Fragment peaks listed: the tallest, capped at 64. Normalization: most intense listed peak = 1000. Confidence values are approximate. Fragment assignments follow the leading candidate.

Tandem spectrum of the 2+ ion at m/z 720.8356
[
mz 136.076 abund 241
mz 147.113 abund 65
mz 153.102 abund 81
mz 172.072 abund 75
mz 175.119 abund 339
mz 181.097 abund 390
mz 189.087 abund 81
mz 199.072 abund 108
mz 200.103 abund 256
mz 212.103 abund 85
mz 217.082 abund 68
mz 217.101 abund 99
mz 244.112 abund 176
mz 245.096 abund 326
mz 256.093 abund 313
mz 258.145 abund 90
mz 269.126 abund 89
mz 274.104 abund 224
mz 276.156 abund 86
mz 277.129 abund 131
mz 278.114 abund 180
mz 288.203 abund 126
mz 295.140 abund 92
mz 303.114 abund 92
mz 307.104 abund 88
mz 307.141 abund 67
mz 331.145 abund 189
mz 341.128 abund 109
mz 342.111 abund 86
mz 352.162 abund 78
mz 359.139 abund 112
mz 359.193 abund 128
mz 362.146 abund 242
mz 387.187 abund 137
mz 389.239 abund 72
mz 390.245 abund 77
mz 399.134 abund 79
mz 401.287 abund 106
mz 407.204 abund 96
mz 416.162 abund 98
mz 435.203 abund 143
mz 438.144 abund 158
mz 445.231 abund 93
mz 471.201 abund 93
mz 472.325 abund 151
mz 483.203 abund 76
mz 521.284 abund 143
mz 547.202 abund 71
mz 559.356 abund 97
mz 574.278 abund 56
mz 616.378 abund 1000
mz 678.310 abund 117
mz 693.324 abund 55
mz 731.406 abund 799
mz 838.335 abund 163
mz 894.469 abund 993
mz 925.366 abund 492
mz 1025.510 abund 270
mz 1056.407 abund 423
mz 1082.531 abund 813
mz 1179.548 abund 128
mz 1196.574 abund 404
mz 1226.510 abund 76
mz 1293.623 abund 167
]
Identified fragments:
mz,ion
175.12,y1 +R
288.20,y2 +I
401.29,y3 +L
472.33,y4 +A
559.36,y5 +S
616.38,y6 +G
731.41,y7 +D
894.47,y8 +Y
1025.51,y9 +M
1082.53,y10 +G
1196.57,y11 +N
1293.62,y12 +P
245.10,b2 +M(+15.99)P
359.14,b3 +N
416.16,b4 +G
547.20,b5 +M
1179.55,y11-NH3
181.10,b2-CH4SO
295.14,b3-CH4SO
341.13,b3-H2O
342.11,b3-NH3
352.16,b4-CH4SO
399.13,b4-NH3
483.20,b5-CH4SO
217.10,a2
331.15,a3
172.07,NG internal
212.10,PN internal
269.13,PNG internal
303.11,NGM internal
136.08,immonium Y
Match: M(+15.99)PNGMYDGSALIR - 99%
Backbone bonds with an ion: 12 of 12 | Species: Homo sapiens
Likely co-fragmented peptide: DTGLMSC(+57.02)GWC(+57.02)QK (2+), giving y1 147.11, b2 217.08, b3 274.10, b4 387.19, y3 435.20, y6 838.34, y7 925.37, y8 1056.41, y10 1226.51

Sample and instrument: Material from Homo sapiens was analysed. Conditions of this sample: strain: HEK293T; material: cells; method: Q Exactive, data-dependent MS/MS. Digested with trypsin. Fragmentation method: HCD.